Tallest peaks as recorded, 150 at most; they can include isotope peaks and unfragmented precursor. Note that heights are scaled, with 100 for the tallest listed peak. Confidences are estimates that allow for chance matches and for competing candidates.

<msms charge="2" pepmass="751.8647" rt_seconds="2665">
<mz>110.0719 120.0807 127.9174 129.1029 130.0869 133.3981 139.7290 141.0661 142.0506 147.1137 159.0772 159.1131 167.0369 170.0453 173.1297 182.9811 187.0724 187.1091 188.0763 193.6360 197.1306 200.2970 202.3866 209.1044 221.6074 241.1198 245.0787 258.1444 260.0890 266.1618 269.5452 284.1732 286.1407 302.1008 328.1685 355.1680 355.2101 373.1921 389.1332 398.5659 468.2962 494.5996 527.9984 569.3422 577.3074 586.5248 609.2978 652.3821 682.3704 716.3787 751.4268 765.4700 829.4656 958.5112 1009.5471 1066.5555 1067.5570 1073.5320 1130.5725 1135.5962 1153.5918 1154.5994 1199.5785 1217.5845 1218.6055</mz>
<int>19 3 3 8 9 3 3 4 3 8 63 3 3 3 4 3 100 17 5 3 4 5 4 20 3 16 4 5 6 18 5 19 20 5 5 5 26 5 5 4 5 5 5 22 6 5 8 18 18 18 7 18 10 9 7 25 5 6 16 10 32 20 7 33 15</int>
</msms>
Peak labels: y1 +K (147.1137) | y2 +H (284.1732) | y3 +A (355.2101) | y4 +L (468.2962) | y5 +T (569.3422) | y6 +M(ox) (716.3787) | y7 +L (829.4656) | y8 +E (958.5112) | y9 +D (1073.5320) | y11 +SG (1217.5845) | y11++ (609.2978) | b2 +DA (187.0724) | b3 +V (286.1407) | y1-H2O (129.1029) | y1-NH3 (130.0869) | y2-H2O (266.1618) | y6-CH4SO (652.3821) | y7-CH4SO (765.4700) | y10-CH4SO (1066.5555) | y11-CH4SO (1153.5918) | y11-H2O (1199.5785) | b4-H2O (355.1680) | a2 (159.0772) | a3 (258.1444) | int. VS-CO (159.1131) | int. VS (187.1091) | int. AH (209.1044) | int. DE (245.0787) | int. SGD (260.0890) | int. GDE (302.1008) | int. SGDE (389.1332) | H immonium (110.0719) | b2 iso1 (188.0763) | y10-CH4SO iso1 (1067.5570) | y11-CH4SO iso1 (1154.5994)
Potential peptides:
  DAVSGDELM(ox)TLAHK, probability 99%
Modified residues: oxidation on M9 | Formula: C62H103N17O24S | Explained intensity: 77% | Backbone bonds with an ion: 11 of 13 | Source protein: Serine-threonine kinase receptor-associated protein (STRAP, Q9Y3F4) | Taxon: Homo sapiens | Neutral mass: 1501.715 Da

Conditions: Derived from Homo sapiens. MS/MS fragmentation: HCD.